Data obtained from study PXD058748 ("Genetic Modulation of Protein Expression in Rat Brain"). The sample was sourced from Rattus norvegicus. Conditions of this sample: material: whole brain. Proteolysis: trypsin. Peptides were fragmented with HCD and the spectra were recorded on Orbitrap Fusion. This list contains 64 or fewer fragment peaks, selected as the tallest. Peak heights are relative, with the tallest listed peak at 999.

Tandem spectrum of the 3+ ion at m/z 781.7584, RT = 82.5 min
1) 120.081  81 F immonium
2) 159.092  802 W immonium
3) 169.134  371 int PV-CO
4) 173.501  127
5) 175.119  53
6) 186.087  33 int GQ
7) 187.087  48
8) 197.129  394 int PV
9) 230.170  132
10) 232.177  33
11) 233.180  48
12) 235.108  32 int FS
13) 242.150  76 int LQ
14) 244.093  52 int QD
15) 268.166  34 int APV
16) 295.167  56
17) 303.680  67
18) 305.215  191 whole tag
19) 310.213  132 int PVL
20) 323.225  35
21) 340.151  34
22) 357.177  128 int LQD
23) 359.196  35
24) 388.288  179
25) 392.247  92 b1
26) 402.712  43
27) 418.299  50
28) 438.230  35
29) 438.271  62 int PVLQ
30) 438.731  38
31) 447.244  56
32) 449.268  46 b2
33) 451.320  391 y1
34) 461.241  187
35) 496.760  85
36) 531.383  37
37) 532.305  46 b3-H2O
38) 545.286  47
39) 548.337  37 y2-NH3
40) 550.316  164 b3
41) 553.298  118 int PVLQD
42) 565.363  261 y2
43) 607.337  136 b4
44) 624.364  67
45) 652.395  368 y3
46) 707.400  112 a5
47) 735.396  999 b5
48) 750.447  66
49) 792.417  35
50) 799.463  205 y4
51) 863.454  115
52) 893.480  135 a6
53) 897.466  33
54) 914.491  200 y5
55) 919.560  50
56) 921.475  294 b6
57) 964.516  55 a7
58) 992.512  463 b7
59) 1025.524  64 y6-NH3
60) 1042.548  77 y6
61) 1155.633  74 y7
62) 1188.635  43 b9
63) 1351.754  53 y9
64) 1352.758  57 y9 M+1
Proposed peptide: [TMTpro]-SGTGQWAPVLQDFSNK[TMTpro] (almost certain)
PTMs: a TMTpro tag on the N-terminus and a TMTpro tag on K16; Monoisotopic mass: 2342.2516 Da; Precursor mass error: +0.8 ppm; Matched intensity: 79%; Residues whose order the peaks leave open: P8-V9